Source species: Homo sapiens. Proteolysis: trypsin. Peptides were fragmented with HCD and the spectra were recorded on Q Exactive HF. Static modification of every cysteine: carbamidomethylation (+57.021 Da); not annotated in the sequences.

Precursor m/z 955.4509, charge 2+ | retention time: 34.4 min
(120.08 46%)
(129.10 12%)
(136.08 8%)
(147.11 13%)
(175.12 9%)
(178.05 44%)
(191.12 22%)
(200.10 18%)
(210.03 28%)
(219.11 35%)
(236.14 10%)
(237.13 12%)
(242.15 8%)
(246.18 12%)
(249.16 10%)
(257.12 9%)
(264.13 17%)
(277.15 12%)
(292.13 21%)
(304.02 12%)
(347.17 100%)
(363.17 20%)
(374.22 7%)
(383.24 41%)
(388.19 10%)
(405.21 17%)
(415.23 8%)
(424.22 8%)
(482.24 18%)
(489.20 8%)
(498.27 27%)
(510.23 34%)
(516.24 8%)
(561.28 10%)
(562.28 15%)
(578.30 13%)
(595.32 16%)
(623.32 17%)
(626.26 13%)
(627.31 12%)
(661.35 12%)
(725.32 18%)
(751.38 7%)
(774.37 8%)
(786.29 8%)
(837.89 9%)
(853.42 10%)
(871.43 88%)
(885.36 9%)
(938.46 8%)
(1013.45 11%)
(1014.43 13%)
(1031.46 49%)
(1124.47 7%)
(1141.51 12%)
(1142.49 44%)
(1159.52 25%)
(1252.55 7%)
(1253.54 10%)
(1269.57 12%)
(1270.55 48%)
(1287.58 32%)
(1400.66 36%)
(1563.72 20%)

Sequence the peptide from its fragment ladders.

For the precursor at m/z 955.4509 in charge state 2+, the neutral mass is 1908.887 Da.

y-ion series, C-terminus onward, starting at 19.018 (water plus a proton):
y1 147.11: +128.09 = K
y2 246.18: +99.07 = V
y3 383.24: +137.06 = H
y4 498.27: +115.03 = D
y5 627.31: +129.04 = E
y6 774.37: +147.06 = F
y7 871.43: +97.06 = P
y8 1031.46: +160.03 = C(+57.02)
y9 1159.52: +128.06 = Q
y10 1287.58: +128.06 = Q
y11 1400.66: +113.08 = L/I
y12 1563.72: +163.06 = Y
Subtract the last y ion from the whole peptide (MH+): 346.17 = a gap of unknown composition

For the b series, read from the N-terminus and start from a proton (1.007):
b2 219.11: +218.10 = possibly A + F (order not shown)
b3 347.17: +128.06 = Q
b4 510.23: +163.06 = Y
b5 623.32: +113.09 = L/I
b6 751.38: +128.06 = Q

So far the sequence reads <218.10>QYLQQCPFEDHVK, with masses in place of the unread parts. Leu and Ile weigh the same, so both are written L.

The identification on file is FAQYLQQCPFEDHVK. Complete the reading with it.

- FA: calculated 218.106, observed 218.10
Calculated mass 1908.883 Da; observed 1908.887 Da.

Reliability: 99%
Peaks accounted for:
120.08 immonium F
129.10 y1-H2O
136.08 immonium Y
147.11 y1
191.12 a2
200.10 int(AQ)
219.11 b2
237.13 int(HV)
242.15 int(LQ)
246.18 y2
249.16 int(YL-CO)
257.12 int(QQ)
264.13 int(QY-CO)
277.15 int(YL)
292.13 int(QY)
347.17 b3
363.17 int(AQY)
383.24 y3
405.21 int(QYL)
482.24 a4
489.20 int(PFED)
498.27 y4
510.23 b4
595.32 a5
623.32 b5
626.26 int(PFEDH)
627.31 y5
725.32 int(PFEDHV)
751.38 b6
774.37 y6
837.89 y13-NH3(2+)
853.42 y7-H2O
871.43 y7
1013.45 y8-H2O
1014.43 y8-NH3
1031.46 y8
1141.51 y9-H2O
1142.49 y9-NH3
1159.52 y9
1269.57 y10-H2O
1270.55 y10-NH3
1287.58 y10
1400.66 y11
1563.72 y12